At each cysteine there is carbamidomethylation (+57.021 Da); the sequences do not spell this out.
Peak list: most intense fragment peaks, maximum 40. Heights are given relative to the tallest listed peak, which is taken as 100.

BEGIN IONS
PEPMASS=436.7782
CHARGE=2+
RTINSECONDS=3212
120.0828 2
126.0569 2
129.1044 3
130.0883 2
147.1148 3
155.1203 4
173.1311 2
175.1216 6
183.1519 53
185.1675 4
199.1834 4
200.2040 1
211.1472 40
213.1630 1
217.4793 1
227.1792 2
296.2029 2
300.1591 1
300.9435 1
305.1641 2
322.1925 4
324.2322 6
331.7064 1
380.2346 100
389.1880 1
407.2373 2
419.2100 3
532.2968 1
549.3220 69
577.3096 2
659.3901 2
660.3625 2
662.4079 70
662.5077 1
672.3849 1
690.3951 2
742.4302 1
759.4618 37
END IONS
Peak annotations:
m/z 120.0828: imm. F
m/z 175.1216: y1+
m/z 183.1519: a2+
m/z 199.1834: int. LI-CO
m/z 211.1472: b2+
m/z 227.1792: int. LI
m/z 305.1641: y2-NH3+
m/z 322.1925: y2+
m/z 324.2322: b3+
m/z 331.7064: y5++
m/z 380.2346: y6++
m/z 419.2100: y3-NH3+
m/z 532.2968: y4-NH3+
m/z 549.3220: y4+
m/z 662.4079: y5+
m/z 742.4302: y6-NH3+
m/z 759.4618: y6+
Peptide matches: {"LPLINFR": "95%"}
Mods: none; Chemical formula: C42H69N11O9; Monoisotopic mass: 871.5280 Da; Error: +15.9 ppm; Cleavages seen: 5 of 6; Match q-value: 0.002; Measured neutral mass: 871.542 Da; Residues the ladder does not order: I4-N5

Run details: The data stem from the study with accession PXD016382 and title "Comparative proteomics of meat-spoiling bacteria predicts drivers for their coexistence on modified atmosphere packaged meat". Experimental condition: material: bacterial cells; medium: meat simulation medium; time: exponential growth phase. Proteins were cut into peptides with trypsin. Spectra from Q Exactive HF-X, fragmentation method HCD.